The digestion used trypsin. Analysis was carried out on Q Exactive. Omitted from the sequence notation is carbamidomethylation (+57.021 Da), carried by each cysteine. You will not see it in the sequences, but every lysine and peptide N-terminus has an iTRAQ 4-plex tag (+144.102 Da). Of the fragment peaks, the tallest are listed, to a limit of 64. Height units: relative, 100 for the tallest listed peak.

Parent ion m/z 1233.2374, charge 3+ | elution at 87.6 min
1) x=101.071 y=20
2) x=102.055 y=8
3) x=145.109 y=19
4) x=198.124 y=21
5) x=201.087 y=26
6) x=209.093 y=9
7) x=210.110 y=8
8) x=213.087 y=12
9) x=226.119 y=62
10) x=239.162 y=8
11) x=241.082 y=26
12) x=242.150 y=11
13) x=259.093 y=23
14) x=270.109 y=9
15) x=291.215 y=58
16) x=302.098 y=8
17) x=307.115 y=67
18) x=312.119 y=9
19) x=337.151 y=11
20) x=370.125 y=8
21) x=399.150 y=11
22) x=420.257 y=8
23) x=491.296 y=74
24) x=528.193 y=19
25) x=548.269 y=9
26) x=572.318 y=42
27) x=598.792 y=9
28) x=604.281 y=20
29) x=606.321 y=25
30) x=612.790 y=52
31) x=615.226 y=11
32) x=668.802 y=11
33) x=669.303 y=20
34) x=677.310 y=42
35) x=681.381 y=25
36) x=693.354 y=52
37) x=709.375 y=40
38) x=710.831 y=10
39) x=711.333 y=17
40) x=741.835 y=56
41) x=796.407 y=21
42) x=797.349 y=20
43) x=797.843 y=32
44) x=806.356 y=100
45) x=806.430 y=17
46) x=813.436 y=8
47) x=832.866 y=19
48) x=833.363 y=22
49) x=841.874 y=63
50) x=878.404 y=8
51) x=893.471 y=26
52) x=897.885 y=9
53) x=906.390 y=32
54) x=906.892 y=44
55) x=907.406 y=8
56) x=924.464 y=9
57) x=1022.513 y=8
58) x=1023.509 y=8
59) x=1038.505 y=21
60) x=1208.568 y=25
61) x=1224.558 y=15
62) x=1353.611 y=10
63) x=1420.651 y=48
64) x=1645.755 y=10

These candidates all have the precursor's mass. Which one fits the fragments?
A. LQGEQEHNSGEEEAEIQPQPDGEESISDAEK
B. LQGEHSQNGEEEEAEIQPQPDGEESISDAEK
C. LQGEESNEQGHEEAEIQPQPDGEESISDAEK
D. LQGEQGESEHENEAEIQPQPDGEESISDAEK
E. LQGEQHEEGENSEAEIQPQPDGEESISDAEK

B.

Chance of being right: 99%
Annotation: b13++ at 806.356; y3+ at 491.296; b14++ at 841.874; internal QP at 226.119; y1+ at 291.215; b12++ at 741.835; y5+ at 693.354; b10++ at 612.790; y12+ at 1420.651; b15++ isotope at 906.892; b4+ at 572.318; b11++ at 677.310; b5+ at 709.375; b15++ at 906.390; b13-NH3++ at 797.843; internal EA at 201.087; y7+ at 893.471; internal EE-H2O at 241.082; y10+ at 1208.568; y4+ at 606.321; a5+ at 681.381; internal EE at 259.093; b14-NH3++ at 833.363; internal QP-CO at 198.124; b6+ at 796.407; b8+ at 1038.505; Imm-Q at 101.071; b10-NH3++ at 604.281; b13-H2O++ at 797.349; cleaved tag at 145.109; b14-H2O++ at 832.866; internal PDGEE at 528.193; y6+ at 806.430; y12++ isotope at 711.333; b10+ at 1224.558; internal PD at 213.087; internal PDGE at 399.150; internal IQ at 242.150; b11-NH3++ at 668.802; internal PDGEES at 615.226; y12++ at 710.831; y14+ at 1645.755; b11+ at 1353.611; b7+ at 924.464; internal PDG at 270.109; b15-NH3++ at 897.885; b9++ at 548.269; internal DGE at 302.098; y8+ isotope at 1023.509; y8+ at 1022.513; y2+ at 420.257; Imm-E at 102.055; y15-H2O++ at 878.404